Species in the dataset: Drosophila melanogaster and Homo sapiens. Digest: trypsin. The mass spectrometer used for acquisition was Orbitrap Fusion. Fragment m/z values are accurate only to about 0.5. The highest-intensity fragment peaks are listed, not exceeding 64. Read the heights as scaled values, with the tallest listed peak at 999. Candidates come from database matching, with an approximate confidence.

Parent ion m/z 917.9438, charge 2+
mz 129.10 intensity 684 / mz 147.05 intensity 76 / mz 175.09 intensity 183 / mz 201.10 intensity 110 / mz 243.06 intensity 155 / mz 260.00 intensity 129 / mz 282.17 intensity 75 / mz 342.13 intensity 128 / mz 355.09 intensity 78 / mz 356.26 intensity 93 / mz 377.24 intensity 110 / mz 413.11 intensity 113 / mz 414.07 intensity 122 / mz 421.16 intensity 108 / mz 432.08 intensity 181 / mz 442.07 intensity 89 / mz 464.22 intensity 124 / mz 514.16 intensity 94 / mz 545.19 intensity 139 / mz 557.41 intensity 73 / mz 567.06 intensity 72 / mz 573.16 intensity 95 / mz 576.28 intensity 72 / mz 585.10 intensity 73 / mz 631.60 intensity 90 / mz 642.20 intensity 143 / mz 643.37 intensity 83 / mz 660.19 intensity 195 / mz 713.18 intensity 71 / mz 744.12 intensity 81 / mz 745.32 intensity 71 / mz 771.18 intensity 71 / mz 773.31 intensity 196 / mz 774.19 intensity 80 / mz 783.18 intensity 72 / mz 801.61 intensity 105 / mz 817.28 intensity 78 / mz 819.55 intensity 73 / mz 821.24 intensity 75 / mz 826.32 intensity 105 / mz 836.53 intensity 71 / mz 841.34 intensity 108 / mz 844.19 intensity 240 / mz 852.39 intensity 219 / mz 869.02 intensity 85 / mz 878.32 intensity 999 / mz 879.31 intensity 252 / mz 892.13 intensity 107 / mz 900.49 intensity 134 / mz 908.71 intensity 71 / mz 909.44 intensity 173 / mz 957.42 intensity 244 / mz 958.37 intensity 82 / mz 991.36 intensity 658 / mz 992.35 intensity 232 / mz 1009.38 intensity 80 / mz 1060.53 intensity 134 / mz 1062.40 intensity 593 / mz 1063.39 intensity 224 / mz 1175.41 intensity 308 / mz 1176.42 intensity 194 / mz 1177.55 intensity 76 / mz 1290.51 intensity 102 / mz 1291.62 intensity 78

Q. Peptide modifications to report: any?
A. None to report.

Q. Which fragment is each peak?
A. y1 +R (175.09); y3 +AM (377.24); y4 +S (464.22); y7 +NNE (821.24); y8 +G (878.32); y9 +I (991.36); y10 +A (1062.40); y11 +L (1175.41); y12 +D (1290.51); y16^2 (852.39); b2 +MK (260.00); b4 +GD (432.08); b5 +L (545.19); b6 +D (660.19); b7 +L (773.31); b8 +A (844.19); b9 +I (957.42); y5-NH3 (576.28); b2-NH3 (243.06); b4-H2O (414.07); b6-H2O (642.20); b8-H2O (826.32); prec-H2O^2 (908.71); b7+i (774.19); y8+i (879.31); b9+i (958.37); y9+i (992.35); y10+i (1063.39); y11+i (1176.42); y12+i (1291.62)

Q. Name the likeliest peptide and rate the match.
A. MKGDLDLAIGNNESAMR
Assignment confidence: 99%